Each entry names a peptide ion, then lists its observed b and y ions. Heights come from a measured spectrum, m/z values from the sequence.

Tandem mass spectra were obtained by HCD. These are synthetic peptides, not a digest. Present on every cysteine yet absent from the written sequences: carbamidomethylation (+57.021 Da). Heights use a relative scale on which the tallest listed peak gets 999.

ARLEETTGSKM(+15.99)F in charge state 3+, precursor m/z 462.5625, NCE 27
* 166.086|150 = y1
* 228.146|55 = b2
* 235.640|21 = b4²⁺
* 264.628|23 = y4²⁺
* 293.139|49 = y5²⁺
* 300.161|56 = b5²⁺
* 313.122|197 = y2
* 341.230|54 = b3
* 343.663|151 = y6²⁺
* 350.685|94 = b6²⁺
* 394.186|17 = y7²⁺
* 401.209|18 = b7²⁺
* 441.217|194 = y3
* 470.272|401 = b4
* 528.249|227 = y4
* 585.270|999 = y5
* 599.315|866 = b5
* 610.801|49 = b11²⁺
* 686.318|421 = y6
* 700.362|499 = b6
* 787.365|63 = y7
* 801.410|71 = b7
* 858.432|17 = b8
* 945.464|15 = b9
* 1073.559|92 = b10

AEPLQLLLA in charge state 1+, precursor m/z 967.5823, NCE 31
* 201.087|95 = b2
* 203.139|58 = y2
* 298.140|242 = b3
* 411.224|195 = b4
* 539.282|425 = b5
* 652.366|999 = b6
* 765.451|700 = b7
* 767.503|172 = y7
* 878.535|143 = b8

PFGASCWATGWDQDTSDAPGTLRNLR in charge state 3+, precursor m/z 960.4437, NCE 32
* 175.119|198 = y1
* 245.128|374 = b2
* 288.203|34 = y2
* 302.150|527 = b3
* 373.187|286 = b4
* 402.246|46 = y3
* 460.219|108 = b5
* 463.780|131 = y8²⁺
* 499.299|999 = y9²⁺
* 556.812|30 = y10²⁺
* 600.328|50 = y11²⁺
* 620.250|55 = b6
* 650.852|492 = y12²⁺
* 708.365|60 = y13²⁺
* 772.395|536 = y14²⁺
* 806.329|49 = b7
* 829.908|113 = y15²⁺
* 877.366|32 = b8
* 922.948|104 = y16²⁺
* 926.553|60 = y8
* 951.459|437 = y17²⁺
* 978.414|24 = b9
* 997.590|560 = y9
* 1001.982|520 = y18²⁺
* 1037.501|573 = y19²⁺
* 1130.541|378 = y20²⁺
* 1210.556|289 = y21²⁺
* 1254.072|417 = y22²⁺
* 1289.591|136 = y23²⁺
* 1296.564|31 = b24²⁺
* 1300.697|131 = y12
* 1318.101|593 = y24²⁺
* 1336.542|46 = b12
* 1391.635|261 = y25²⁺
* 1543.782|33 = y14

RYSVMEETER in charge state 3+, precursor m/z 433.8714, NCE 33
* 175.119|445 = y1
* 203.108|36 = y3²⁺
* 304.162|132 = y2
* 320.172|87 = b2
* 405.209|466 = y3
* 407.204|422 = b3
* 506.272|999 = b4
* 534.252|556 = y4
* 637.313|365 = b5
* 663.294|715 = y5
* 766.355|142 = b6
* 794.335|129 = y6
* 895.398|25 = b7

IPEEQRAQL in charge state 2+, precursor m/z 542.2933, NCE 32
* 132.102|15 = y1
* 211.144|33 = b2
* 260.160|7 = y2
* 331.198|3 = y3
* 340.187|7 = b3
* 412.717|3 = b7²⁺
* 469.229|6 = b4
* 476.746|84 = b8²⁺
* 485.751|999 = y8²⁺
* 487.299|31 = y4
* 615.357|95 = y5
* 744.400|262 = y6
* 753.389|4 = b6
* 824.426|7 = b7
* 873.442|372 = y7
* 952.485|8 = b8
* 970.495|298 = y8

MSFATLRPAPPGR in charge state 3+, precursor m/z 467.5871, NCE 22
* 175.119|12 = y1
* 219.080|137 = b2
* 366.148|19 = b3
* 375.722|11 = y7²⁺
* 404.213|35 = b7²⁺
* 426.246|12 = y4
* 432.264|39 = y8²⁺
* 437.185|13 = b4
* 482.788|173 = y9²⁺
* 518.307|326 = y10²⁺
* 591.841|785 = y11²⁺
* 594.336|52 = y6
* 635.357|999 = y12²⁺
* 975.508|7 = b9